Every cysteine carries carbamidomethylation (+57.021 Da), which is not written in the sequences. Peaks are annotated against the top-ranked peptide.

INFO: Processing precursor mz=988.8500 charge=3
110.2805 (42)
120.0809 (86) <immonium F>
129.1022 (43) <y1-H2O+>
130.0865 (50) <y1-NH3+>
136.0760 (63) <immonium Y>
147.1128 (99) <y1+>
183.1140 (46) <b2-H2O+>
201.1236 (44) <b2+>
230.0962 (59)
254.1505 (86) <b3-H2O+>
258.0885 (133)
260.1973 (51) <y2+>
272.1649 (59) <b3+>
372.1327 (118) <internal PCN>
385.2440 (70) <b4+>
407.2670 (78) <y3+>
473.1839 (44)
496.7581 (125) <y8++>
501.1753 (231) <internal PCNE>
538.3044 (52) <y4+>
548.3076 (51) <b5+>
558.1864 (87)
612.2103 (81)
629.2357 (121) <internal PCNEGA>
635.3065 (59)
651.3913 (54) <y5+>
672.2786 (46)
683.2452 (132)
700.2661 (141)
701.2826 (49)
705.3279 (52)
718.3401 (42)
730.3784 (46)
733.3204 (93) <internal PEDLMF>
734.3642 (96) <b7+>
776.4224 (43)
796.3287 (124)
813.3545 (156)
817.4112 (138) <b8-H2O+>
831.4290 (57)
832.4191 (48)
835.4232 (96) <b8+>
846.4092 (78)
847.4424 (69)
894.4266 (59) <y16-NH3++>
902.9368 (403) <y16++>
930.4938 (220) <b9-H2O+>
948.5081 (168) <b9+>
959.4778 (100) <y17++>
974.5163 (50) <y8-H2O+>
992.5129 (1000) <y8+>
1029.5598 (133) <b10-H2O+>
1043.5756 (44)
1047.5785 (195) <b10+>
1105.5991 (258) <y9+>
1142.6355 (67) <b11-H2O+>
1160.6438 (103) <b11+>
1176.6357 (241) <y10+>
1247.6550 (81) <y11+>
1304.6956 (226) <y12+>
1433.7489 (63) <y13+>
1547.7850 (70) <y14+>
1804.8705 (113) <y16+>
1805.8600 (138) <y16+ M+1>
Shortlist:
1. VTALYGETIVIPCNEGAALPEDLMFIK	90%
PTMs: only the fixed ones; Molecular formula: C134H214N30O41S2; Theoretical neutral mass: 2963.5024 Da; Error: +8.7 ppm; Bonds covered: 21 of 26; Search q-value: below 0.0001; Observed mass: 2963.528 Da; Order not shown by the fragments: V1-T2, G6-E7, P12-C13, P20-D22

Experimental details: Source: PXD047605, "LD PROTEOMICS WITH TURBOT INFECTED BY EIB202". Species of origin: Scophthalmus maximus. Sample details: material: liver lipid droplets; time: 48 hours post-injection; treatment: PBS injection (control). Proteolysis was carried out with trypsin. Instrument and fragmentation method: Q Exactive HF, HCD.